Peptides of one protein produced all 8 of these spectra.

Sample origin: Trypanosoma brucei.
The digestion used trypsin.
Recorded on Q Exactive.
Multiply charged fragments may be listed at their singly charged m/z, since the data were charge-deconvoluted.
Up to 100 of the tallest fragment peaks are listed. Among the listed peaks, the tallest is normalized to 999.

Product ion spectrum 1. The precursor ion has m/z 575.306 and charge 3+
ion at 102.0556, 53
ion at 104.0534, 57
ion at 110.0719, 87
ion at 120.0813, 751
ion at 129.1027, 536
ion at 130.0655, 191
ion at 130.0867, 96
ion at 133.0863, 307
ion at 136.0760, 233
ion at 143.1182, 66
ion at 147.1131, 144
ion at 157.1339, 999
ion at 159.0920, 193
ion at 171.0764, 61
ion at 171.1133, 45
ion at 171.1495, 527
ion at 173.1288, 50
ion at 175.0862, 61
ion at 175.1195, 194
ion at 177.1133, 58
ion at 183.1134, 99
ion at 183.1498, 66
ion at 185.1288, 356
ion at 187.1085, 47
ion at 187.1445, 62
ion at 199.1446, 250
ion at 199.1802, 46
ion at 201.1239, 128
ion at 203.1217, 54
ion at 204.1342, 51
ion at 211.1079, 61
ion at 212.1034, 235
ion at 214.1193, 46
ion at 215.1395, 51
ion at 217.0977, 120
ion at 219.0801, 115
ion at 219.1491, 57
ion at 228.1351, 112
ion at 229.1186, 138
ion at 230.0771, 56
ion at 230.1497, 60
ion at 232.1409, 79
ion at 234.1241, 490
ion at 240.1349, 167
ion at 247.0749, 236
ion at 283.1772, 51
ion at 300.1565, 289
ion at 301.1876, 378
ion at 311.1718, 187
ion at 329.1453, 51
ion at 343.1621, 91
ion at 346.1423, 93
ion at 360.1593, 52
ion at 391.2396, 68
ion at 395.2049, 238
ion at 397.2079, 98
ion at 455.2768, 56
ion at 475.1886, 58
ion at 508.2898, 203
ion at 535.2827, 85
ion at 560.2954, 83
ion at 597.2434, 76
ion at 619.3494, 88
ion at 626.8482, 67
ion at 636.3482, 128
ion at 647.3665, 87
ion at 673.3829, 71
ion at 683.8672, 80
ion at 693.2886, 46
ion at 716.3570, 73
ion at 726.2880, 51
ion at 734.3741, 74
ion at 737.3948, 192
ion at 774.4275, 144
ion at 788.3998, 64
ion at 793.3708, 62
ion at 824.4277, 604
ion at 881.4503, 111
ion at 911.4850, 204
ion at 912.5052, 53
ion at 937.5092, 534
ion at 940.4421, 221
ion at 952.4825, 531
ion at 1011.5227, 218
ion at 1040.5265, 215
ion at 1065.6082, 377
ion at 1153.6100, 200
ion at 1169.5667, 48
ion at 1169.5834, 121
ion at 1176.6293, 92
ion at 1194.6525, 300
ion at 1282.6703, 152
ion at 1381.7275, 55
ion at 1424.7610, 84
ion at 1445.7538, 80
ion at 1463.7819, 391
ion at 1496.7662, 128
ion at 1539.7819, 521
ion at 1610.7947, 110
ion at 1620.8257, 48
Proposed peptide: ALDMVEKLSTQLYGR - secure
Identified fragments: y1 175.1195, y2 232.1409, y3 395.2049, y4 508.2898, y5 636.3482, y6 737.3948, y7 824.4277, y8 937.5092, y9 1065.6082, y10 1194.6525, y11²⁺ 647.3665, y12 1424.7610, y13 1539.7819, b2 185.1288, b3 300.1565, a2 157.1339, int DMV 346.1423, int LDM 360.1593, int DMVE 475.1886, imm. E 102.0556, imm. M 104.0534, imm. Y 136.0760

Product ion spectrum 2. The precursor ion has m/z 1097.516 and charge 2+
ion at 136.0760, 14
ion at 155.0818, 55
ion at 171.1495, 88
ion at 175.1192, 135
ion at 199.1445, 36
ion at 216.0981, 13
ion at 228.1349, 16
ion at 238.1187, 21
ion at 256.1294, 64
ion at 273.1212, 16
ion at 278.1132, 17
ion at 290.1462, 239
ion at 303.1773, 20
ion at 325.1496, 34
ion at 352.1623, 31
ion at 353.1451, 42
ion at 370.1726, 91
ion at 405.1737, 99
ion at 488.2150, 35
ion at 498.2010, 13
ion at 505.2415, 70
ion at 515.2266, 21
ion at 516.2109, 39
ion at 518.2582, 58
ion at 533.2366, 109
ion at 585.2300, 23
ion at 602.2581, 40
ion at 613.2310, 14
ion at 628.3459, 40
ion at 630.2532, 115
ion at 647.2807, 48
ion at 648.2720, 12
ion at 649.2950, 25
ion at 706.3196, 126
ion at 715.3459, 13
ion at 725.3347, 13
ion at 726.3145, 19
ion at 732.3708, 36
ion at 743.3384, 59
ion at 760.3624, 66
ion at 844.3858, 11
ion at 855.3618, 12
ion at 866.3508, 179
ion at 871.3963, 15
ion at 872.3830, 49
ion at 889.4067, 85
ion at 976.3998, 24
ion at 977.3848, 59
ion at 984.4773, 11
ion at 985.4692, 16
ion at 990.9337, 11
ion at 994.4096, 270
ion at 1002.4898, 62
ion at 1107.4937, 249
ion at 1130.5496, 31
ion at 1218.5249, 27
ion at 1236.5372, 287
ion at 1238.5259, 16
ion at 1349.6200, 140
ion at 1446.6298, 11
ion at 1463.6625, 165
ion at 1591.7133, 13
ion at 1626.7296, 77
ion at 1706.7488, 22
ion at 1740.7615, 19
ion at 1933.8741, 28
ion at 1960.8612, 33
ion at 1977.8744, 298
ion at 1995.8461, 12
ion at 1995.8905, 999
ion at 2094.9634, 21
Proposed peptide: VVPGTNYNLEIQC[Carbamidomethyl]GMIDDR - secure
Identified fragments: y1 175.1192, y2 290.1462, y3 405.1737, y4 518.2582, y5 649.2950, y6 706.3196, y7 866.3508, y8 994.4096, y9 1107.4937, y10 1236.5372, y11 1349.6200, y12 1463.6625, y13 1626.7296, y14 1740.7615, y17 1995.8905, y18 2094.9634, b2 199.1445, y2-NH3 273.1212, y8-H2O 976.3998, y8-NH3 977.3848, y10-H2O 1218.5249, y12-NH3 1446.6298, y17-H2O 1977.8744, a2 171.1495, int PG 155.0818, int TN 216.0981, int NL 228.1349, int PGT-H2O 238.1187, int PGT 256.1294, int NY 278.1132, int PGTN 370.1726, int NYNL 505.2415, int PGTNY 533.2366, int PGTNYN 647.2807, imm. Y 136.0760

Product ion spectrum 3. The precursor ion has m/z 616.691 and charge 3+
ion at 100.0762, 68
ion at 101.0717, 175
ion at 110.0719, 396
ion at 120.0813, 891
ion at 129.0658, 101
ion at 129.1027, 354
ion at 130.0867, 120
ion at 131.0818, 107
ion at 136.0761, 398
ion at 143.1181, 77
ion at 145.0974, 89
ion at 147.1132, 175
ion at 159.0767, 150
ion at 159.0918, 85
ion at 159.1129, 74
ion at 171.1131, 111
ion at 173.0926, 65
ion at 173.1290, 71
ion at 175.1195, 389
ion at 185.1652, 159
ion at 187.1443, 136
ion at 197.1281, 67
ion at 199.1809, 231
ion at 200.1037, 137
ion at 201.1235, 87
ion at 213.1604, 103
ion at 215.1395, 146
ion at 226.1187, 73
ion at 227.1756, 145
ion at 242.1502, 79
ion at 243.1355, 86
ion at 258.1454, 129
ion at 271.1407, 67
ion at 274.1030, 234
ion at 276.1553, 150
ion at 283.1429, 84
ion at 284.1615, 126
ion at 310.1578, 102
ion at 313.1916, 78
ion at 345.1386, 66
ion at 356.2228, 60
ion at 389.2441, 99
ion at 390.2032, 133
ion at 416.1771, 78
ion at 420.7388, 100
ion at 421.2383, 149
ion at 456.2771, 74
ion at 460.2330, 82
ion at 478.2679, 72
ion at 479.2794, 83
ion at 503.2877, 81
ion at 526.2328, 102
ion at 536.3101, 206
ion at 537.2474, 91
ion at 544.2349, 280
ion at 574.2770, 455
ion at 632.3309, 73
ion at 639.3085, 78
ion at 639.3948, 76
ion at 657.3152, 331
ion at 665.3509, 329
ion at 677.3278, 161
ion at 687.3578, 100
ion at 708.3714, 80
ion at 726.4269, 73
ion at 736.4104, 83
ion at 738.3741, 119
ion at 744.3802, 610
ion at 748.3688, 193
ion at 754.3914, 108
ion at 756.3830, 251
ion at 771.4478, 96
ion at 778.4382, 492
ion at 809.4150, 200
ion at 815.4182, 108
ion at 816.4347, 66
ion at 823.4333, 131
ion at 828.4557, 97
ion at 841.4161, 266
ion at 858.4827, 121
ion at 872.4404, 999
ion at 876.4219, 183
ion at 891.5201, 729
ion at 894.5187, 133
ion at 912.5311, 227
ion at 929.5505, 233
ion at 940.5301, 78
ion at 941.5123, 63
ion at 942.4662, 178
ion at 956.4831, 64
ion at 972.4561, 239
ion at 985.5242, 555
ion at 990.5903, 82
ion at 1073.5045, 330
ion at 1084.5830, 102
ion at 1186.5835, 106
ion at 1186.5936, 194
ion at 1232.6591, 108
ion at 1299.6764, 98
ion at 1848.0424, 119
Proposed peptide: RAKSLTNSVLIEFLEK - secure
Identified fragments: y1 147.1132, y2 276.1553, y3 389.2441, y4 536.3101, y5 665.3509, y6 778.4382, y7 891.5201, y8 990.5903, b7 771.4478, b8 858.4827, b9²⁺ 479.2794, y1-H2O 129.1027, y1-NH3 130.0867, y2-H2O 258.1454, b6-H2O 639.3948, b8-H2O²⁺ 420.7388, b9-NH3 940.5301, int IEF 390.2032, int LIEF 503.2877, imm. F 120.0813

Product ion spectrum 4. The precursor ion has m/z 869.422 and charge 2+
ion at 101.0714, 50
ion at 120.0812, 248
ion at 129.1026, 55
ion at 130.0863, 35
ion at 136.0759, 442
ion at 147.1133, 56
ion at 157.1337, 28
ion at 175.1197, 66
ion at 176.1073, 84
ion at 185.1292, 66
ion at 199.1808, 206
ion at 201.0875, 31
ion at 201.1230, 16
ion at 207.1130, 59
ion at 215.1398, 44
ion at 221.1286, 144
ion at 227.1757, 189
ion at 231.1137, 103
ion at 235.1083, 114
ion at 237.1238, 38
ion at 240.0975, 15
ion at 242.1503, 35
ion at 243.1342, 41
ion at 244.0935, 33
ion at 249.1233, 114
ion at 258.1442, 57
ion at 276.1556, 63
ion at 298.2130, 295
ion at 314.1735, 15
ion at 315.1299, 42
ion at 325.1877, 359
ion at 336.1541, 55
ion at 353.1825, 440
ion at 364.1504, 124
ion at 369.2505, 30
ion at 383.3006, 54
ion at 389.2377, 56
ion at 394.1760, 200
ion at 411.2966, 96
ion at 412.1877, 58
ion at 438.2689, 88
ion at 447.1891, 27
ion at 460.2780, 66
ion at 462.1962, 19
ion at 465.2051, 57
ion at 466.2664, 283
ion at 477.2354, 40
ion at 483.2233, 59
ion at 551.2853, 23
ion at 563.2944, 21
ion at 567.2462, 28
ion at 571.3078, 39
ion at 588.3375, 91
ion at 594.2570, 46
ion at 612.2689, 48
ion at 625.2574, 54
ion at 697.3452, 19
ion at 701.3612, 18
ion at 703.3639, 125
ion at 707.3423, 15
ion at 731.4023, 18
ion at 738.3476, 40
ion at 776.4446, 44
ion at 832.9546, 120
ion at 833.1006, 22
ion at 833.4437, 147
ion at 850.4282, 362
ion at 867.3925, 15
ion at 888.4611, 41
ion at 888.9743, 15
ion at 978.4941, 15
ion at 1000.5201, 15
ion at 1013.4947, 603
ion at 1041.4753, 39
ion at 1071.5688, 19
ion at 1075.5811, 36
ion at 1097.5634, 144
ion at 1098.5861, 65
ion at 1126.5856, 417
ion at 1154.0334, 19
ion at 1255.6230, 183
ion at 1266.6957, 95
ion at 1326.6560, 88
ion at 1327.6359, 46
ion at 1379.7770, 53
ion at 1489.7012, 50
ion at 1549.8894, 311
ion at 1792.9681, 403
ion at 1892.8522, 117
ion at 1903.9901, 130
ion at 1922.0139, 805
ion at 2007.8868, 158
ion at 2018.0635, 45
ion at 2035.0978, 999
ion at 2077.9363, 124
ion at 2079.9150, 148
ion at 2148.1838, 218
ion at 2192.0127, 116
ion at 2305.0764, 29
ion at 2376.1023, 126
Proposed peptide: FTYAEIYFDQAIEK - secure
Identified fragments: y1 147.1133, y2 276.1556, y3 389.2377, y4 460.2780, y5 588.3375, y6 703.3639, y7 850.4282, y8 1013.4947, y9 1126.5856, y10 1255.6230, y11 1326.6560, b2 249.1233, b3 412.1877, b4 483.2233, b5 612.2689, y1-H2O 129.1026, y1-NH3 130.0863, y2-H2O 258.1442, y5-NH3 571.3078, b2-H2O 231.1137, b3-H2O 394.1760, b5-H2O 594.2570, b6-H2O 707.3423, a2 221.1286, int AEI 314.1735, int DQA 315.1299, int TYA 336.1541, int YAE 364.1504, int FDQA 462.1962, int YAEI 477.2354, imm. Q 101.0714, imm. F 120.0812, imm. Y 136.0759

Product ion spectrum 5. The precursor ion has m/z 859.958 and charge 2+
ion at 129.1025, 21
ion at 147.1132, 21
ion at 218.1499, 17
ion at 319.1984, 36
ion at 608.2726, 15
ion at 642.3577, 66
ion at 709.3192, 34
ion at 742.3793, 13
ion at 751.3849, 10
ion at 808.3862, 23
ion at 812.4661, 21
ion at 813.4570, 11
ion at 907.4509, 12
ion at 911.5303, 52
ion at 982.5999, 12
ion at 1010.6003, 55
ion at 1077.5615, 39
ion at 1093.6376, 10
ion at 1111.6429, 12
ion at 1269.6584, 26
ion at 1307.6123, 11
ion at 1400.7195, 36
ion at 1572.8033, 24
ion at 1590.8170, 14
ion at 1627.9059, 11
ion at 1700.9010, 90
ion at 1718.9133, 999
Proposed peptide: KRELDAVVVTC[Carbamidomethyl]ETAK - secure
Identified fragments: y1 147.1132, y2 218.1499, y3 319.1984, y5 608.2726, y6 709.3192, y7 808.3862, y8 907.4509, y10 1077.5615, y14 1590.8170, b5 642.3577, b7 812.4661, b8 911.5303, b9 1010.6003, b10 1111.6429, b12 1400.7195, b13²⁺ 751.3849, b14 1572.8033, y1-H2O 129.1025, b10-H2O 1093.6376, b13-H2O²⁺ 742.3793, a9 982.5999, parent 1718.9133

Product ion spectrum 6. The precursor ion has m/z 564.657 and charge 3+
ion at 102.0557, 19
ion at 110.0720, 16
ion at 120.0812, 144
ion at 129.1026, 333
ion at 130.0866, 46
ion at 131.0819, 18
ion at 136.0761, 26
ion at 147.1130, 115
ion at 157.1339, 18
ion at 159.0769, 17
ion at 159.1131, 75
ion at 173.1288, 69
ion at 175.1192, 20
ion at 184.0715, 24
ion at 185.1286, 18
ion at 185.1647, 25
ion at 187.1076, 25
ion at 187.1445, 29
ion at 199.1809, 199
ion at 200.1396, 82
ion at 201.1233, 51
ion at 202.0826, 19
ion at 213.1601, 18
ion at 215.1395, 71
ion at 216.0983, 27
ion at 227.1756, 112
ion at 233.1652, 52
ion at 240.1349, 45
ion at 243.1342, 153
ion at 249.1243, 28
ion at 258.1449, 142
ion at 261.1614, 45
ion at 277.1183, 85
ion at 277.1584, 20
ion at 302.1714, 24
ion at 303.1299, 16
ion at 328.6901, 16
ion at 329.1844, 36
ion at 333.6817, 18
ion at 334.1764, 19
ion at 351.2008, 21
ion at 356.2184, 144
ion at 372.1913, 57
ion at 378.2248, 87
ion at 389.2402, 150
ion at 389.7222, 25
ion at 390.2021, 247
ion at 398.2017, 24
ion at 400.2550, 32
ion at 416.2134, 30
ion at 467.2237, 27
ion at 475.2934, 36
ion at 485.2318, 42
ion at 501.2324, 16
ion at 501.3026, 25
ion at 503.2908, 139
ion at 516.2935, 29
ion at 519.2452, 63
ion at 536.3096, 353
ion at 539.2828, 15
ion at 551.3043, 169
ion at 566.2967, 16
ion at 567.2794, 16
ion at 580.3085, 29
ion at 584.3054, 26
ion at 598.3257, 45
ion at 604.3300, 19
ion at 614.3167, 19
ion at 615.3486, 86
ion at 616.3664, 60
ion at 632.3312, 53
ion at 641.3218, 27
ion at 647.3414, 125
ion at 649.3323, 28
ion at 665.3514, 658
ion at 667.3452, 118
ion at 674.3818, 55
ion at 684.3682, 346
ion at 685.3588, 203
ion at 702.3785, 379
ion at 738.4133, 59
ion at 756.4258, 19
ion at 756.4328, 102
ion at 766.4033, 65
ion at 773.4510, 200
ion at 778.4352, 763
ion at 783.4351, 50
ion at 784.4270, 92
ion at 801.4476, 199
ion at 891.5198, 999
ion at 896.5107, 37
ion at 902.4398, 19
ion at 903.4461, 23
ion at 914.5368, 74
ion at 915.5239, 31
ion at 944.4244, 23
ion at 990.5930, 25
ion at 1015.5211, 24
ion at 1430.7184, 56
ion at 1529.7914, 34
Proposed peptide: AKSLTNSVLIEFLEK - secure
Identified fragments: y1 147.1130, y3 389.2402, y4 536.3096, y5 665.3514, y6 778.4352, y6²⁺ 389.7222, y7 891.5198, y8 990.5930, b2 200.1396, b4 400.2550, b5 501.3026, b6 615.3486, b7 702.3785, b8 801.4476, b9 914.5368, y1-H2O 129.1026, y1-NH3 130.0866, y2-H2O 258.1449, y5-H2O 647.3414, b6-NH3 598.3257, b7-H2O 684.3682, b7-NH3 685.3588, b8-H2O 783.4351, b8-NH3 784.4270, a7 674.3818, a8 773.4510, int SV-CO 159.1131, int SL-CO 173.1288, int NS-H2O 184.0715, int VL-CO 185.1647, int SV 187.1076, int LT-CO 187.1445, int LI-CO 199.1809, int SL 201.1233, int NS 202.0826, int VL 213.1601, int LT 215.1395, int TN 216.0983, int LI 227.1756, int FL-CO 233.1652, int IE 243.1342, int EF-CO 249.1243, int FL 261.1614, int EF 277.1183, int SLT 302.1714, int TNS 303.1299, int LTN 329.1844, int LIE 356.2184, int IEF-H2O 372.1913, int IEF 390.2021, int SLTN 416.2134, int LIEF 503.2908, int EFLE 519.2452, imm. E 102.0557, imm. F 120.0812

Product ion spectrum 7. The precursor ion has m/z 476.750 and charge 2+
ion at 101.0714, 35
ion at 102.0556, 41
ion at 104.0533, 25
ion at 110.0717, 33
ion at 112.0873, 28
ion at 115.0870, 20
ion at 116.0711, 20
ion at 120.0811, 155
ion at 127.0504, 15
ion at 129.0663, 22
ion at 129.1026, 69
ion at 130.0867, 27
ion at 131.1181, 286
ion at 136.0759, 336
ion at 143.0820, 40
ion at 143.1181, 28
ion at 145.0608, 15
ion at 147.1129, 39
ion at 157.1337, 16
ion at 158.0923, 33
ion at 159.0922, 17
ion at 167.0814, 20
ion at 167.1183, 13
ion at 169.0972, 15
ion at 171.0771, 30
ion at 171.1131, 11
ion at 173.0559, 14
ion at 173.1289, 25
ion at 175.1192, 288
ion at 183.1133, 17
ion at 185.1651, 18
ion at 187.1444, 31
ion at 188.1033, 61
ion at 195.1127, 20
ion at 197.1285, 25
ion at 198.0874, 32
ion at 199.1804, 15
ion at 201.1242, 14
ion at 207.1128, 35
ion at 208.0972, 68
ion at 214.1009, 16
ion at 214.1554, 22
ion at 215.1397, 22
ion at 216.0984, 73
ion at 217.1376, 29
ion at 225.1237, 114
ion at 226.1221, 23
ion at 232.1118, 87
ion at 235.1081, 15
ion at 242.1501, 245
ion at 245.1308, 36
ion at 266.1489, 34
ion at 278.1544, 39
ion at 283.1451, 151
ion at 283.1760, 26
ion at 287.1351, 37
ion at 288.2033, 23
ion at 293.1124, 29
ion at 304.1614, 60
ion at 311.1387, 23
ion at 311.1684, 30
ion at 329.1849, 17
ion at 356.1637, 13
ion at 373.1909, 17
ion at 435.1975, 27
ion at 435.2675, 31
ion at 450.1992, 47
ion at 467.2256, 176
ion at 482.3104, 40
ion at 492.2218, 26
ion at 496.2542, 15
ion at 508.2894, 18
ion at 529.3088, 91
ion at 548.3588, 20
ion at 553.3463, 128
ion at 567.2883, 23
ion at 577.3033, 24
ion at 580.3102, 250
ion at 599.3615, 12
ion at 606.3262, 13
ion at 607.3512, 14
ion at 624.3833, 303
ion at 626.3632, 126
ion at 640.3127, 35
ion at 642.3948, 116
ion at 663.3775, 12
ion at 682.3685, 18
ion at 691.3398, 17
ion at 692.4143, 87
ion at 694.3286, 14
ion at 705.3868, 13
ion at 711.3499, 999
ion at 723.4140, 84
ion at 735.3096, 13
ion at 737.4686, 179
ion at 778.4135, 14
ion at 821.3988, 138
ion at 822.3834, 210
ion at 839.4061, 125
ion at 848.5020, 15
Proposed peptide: LQMLYER - secure
Identified fragments: y1 175.1192, y2 304.1614, y3 467.2256, y4 580.3102, y5 711.3499, y6 839.4061, b2 242.1501, b3 373.1909, y1-NH3 158.0923, y2-NH3 287.1351, y3-NH3 450.1992, y5-NH3 694.3286, y6-H2O 821.3988, y6-NH3 822.3834, b2-NH3 225.1237, b3-NH3 356.1637, a2 214.1554, int ML-CO 217.1376, int ML 245.1308, int YE 293.1124, imm. Q 101.0714, imm. E 102.0556, imm. M 104.0533, imm. R-NH3 112.0873, imm. Y 136.0759

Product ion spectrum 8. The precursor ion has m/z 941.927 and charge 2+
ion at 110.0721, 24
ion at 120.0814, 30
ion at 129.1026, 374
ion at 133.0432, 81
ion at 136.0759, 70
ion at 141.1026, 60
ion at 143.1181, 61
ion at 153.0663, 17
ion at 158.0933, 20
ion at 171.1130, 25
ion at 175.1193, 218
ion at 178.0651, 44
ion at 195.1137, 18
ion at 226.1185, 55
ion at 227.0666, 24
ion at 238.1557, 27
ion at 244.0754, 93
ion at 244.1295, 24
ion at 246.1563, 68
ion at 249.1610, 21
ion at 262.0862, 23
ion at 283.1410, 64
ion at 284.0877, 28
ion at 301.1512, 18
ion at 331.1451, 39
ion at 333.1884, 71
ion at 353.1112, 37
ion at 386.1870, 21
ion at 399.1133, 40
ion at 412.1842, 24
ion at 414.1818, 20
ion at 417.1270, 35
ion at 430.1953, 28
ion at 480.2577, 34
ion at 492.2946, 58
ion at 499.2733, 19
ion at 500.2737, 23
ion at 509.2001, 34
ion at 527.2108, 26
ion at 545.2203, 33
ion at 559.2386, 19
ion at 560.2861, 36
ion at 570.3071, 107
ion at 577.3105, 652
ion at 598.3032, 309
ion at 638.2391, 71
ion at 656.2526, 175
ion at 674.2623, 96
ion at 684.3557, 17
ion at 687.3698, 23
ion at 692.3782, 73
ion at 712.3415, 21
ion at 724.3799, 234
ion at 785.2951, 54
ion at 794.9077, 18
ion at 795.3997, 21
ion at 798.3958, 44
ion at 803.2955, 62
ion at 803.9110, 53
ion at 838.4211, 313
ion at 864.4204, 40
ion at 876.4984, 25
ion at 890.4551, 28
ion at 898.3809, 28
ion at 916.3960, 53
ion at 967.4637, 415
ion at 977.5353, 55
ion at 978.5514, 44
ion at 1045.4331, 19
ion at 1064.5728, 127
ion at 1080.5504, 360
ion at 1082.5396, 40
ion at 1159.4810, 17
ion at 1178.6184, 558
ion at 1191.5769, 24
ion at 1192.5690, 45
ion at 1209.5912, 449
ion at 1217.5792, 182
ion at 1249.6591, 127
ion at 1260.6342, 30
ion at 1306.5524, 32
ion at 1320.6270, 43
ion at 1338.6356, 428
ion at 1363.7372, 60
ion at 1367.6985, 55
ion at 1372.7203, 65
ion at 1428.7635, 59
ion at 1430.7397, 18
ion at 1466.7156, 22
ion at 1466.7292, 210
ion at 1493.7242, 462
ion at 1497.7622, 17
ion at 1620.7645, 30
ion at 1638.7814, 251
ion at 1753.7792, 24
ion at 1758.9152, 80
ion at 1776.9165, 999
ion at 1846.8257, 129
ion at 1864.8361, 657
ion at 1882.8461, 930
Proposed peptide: EDGDKEELENFPFSAR - secure
Identified fragments: y1 175.1193, y2 246.1563, y3 333.1884, y4 480.2577, y5 577.3105, y6 724.3799, y7 838.4211, y8 967.4637, y9 1080.5504, y10 1209.5912, y11 1338.6356, y12 1466.7292, y14 1638.7814, b4 417.1270, b5 545.2203, b6 674.2623, b8 916.3960, b9 1045.4331, b10 1159.4810, b11 1306.5524, y1-NH3 158.0933, y5-NH3 560.2861, y10-H2O 1191.5769, y10-NH3 1192.5690, y11-H2O 1320.6270, y14-H2O 1620.7645, b2-H2O 227.0666, b3-H2O 284.0877, b4-H2O 399.1133, b5-H2O 527.2108, b6-H2O 656.2526, b7-H2O 785.2951, b8-H2O 898.3809, parent 1882.8461, int DK 244.1295, int GDK 301.1512, int GDKE 430.1953, int KEEL 500.2737, imm. F 120.0814

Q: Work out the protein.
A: Sodium stibogluconate resistance protein (Tb07.27E10.660, Q57ZF5).

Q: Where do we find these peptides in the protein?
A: FTYAEIYFDQAIEK (28-41), KRELDAVVVTCETAK (246-260), RAKSLTNSVLIEFLEK (270-285), AKSLTNSVLIEFLEK (271-285), EDGDKEELENFPFSAR (323-338), LQMLYER (339-345), VVPGTNYNLEIQCGMIDDR (374-392), ALDMVEKLSTQLYGR (453-467).

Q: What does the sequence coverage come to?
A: Sequence coverage is 20% (102 of 498 residues).